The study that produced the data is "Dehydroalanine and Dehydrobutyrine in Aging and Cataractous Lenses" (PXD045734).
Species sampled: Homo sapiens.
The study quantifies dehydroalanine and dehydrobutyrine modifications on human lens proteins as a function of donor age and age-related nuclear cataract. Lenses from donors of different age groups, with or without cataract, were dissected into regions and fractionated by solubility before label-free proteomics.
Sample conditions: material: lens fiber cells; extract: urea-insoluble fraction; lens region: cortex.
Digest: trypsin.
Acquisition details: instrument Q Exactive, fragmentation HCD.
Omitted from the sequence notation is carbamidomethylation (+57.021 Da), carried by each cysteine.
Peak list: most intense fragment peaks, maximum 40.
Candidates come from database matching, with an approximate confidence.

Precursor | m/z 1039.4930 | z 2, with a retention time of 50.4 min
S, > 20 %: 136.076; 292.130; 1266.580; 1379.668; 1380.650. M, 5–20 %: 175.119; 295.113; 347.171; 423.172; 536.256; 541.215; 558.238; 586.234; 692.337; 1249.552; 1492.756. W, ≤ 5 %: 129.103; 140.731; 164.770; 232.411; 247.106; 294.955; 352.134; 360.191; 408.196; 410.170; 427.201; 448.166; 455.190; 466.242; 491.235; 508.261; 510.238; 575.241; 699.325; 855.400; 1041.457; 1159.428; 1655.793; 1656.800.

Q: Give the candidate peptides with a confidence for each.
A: AGYMYILPQGEYPEYQR
Probability: 99%

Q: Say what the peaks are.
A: y10 (1266.58) | y11 (1379.67) | imm. Y (136.08) | b3 (292.13) | b5 (586.23) | y5 (692.34) | y12 (1492.76) | a5 (558.24) | y10-NH3 (1249.55) | YM internal (295.11) | b4 (423.17) | y1 (175.12) | y3 (466.24) | b6 (699.33) | y8 (1041.46) | y13 M+1 (1656.80) | y13 (1655.79) | y6 (855.40) | GYM internal (352.13) | MYI internal (408.20)

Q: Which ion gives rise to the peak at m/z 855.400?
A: Peak m/z 855.400 -> y6: the last 6 residues (YPEYQR), charge 1+.

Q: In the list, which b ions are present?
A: b3, b4, b5 and b6.

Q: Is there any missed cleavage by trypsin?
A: No, none.